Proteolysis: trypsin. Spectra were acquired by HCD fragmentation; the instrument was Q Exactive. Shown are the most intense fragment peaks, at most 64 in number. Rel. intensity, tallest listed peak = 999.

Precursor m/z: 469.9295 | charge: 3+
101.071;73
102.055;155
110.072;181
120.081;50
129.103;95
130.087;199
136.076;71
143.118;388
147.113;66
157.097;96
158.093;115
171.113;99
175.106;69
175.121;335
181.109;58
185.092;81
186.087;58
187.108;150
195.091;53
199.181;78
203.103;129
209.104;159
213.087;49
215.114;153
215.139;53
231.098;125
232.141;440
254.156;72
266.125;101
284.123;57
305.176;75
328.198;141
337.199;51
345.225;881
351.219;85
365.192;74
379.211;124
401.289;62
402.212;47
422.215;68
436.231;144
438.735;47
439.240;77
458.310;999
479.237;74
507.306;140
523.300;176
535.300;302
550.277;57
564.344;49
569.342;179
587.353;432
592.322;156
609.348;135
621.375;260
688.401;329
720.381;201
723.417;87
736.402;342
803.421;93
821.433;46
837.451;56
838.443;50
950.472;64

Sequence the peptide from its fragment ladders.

The 3+ precursor at m/z 469.9295 corresponds to a neutral mass of 1406.767 Da.

The y-ion series, read from the C-terminus, with a start of 19.018 (water plus a proton):
y1 175.121: +156.103 = R
y2 232.141: +57.020 = G
y3 345.225: +113.084 = L/I
y4 458.310: +113.085 = L/I
y5 587.353: +129.043 = E
y6 688.401: +101.048 = T
Subtract the last y ion from the whole peptide (MH+): 719.37 = a gap, left open

b fragments, read from the N-terminus, starting with one proton (1.007):
b2 171.113: +170.106 = possibly A + V, or G + L/I (order not shown)
b4 379.211: +208.098 = possibly A + H (order not shown)
b5 436.231: +57.020 = G
b6 535.300: +99.069 = V
b7 592.322: +57.022 = G
b8 720.381: +128.059 = Q
b9 821.433: +101.052 = T
b10 950.472: +129.039 = E

Partial sequence: [170.106 Da][208.098 Da]GVGQTELLGR. Leu and Ile weigh the same, so both are written L.

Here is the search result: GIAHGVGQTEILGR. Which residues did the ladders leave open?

Gap 170.106 -> GI (170.106)
Gap 208.098 -> AH (208.096)
Total: 1406.763 Da calculated, 1406.767 Da from the precursor.

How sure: 99%
Fragment annotation: y1+ (175.121) | y2+ (232.141) | y3+ (345.225) | y4+ (458.310) | y5+ (587.353) | y6+ (688.401) | b2+ (171.113) | b4+ (379.211) | b5+ (436.231) | b6+ (535.300) | b7+ (592.322) | b8+ (720.381) | b9+ (821.433) | b10+ (950.472) | y1-NH3+ (158.093) | y2-NH3+ (215.114) | y3-NH3+ (328.198) | y5-H2O+ (569.342) | b9-H2O+ (803.421) | b9-H2O++ (402.212) | a2+ (143.118) | a6+ (507.306) | int GV-CO (129.103) | int GV (157.097) | int AH-CO (181.109) | int GQ (186.087) | int TE-CO (203.103) | int AH (209.104) | int TE-H2O (213.087) | int TE (231.098) | int AHG (266.125) | int AHGV (365.192) | imm(Q) (101.071) | imm(E) (102.055) | imm(H) (110.072)